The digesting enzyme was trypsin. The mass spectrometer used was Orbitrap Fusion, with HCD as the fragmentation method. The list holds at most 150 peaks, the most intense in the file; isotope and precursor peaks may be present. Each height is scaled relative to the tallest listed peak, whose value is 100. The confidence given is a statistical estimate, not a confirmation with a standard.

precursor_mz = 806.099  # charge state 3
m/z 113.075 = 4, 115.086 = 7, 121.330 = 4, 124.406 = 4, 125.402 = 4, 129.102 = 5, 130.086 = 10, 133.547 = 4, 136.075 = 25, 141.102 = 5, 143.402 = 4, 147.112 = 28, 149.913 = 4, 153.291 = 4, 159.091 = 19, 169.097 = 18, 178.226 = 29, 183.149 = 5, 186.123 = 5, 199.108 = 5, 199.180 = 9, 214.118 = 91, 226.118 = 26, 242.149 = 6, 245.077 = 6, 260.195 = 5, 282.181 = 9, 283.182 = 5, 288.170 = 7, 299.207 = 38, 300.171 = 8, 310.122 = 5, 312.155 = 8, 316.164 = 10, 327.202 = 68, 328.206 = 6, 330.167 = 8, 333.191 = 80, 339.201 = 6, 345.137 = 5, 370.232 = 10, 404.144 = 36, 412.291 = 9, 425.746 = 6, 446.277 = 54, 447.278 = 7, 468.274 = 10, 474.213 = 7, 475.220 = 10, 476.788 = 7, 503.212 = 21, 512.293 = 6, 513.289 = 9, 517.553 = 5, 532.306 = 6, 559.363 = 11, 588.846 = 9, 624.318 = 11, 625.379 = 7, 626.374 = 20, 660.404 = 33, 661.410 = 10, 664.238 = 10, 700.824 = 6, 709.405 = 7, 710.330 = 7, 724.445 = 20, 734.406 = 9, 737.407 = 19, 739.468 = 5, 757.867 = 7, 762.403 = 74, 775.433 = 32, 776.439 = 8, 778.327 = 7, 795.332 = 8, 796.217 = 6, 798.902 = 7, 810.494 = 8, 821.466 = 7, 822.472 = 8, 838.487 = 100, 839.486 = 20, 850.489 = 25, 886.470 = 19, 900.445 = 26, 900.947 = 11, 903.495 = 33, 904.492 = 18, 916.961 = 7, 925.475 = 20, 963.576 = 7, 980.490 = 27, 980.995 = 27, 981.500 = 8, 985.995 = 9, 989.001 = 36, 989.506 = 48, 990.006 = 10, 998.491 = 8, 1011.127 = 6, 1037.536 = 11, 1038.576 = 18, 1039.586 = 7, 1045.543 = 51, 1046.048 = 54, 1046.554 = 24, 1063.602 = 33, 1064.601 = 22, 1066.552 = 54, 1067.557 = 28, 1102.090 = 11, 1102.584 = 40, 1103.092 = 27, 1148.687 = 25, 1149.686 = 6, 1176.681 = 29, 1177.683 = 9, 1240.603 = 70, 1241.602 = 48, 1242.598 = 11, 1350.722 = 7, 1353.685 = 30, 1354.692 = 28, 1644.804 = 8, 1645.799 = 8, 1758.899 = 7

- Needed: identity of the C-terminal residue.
  Residue: lysine (K).

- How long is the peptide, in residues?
  20 residues long.

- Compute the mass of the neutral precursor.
  The expression (m/z − 1.00728) × 3 evaluates to 2415.275 Da.

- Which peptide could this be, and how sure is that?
  GGVLIQRNPQLC(pam)YQDTILWK, probability 90%

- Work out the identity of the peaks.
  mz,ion
147.112,y1
333.191,y2
446.277,y3
559.363,y4
660.404,y5
775.433,y6
903.495,y7
1066.552,y8
1240.603,y9
1353.685,y10
989.001,y15^2
1045.543,y16^2
1102.090,y17^2
214.118,b3
327.202,b4
724.445,b7
838.487,b8
468.274,b9^2
1063.602,b10
532.306,b10^2
1176.681,b11
588.846,b11^2
1350.722,b12
129.102,y1-18
130.086,y1-17
316.164,y2-17
886.470,y7-17
980.490,y15-17^2
821.466,b8-17
186.123,a3
299.207,a4
810.494,a8
1148.687,a11
226.118,PQ internal
242.149,IQ internal
300.171,LW internal
312.155,DTI-18 internal
330.167,DTI internal
339.201,PQL internal
345.137,QDT internal
512.293,IQRN internal
136.075,Y immonium
159.091,W immonium
328.206,b4 isotope
447.278,y3 isotope
661.410,y5 isotope
776.439,y6 isotope
822.472,b8-17 isotope
839.486,b8 isotope
904.492,y7 isotope
980.995,y15-17^2 isotope
981.500,y15-17^2 2nd isotope
989.506,y15^2 isotope
990.006,y15^2 2nd isotope
1046.048,y16^2 isotope
1046.554,y16^2 2nd isotope
1064.601,b10 isotope
1067.557,y8 isotope
1149.686,a11 isotope
1177.683,b11 isotope
1241.602,y9 isotope
1242.598,y9 2nd isotope
1354.692,y10 isotope

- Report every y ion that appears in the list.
  y1, y2, y3, y4, y5, y6, y7, y8, y9, y10, y15, y16 and y17.

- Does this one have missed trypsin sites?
  1 altogether: after R7.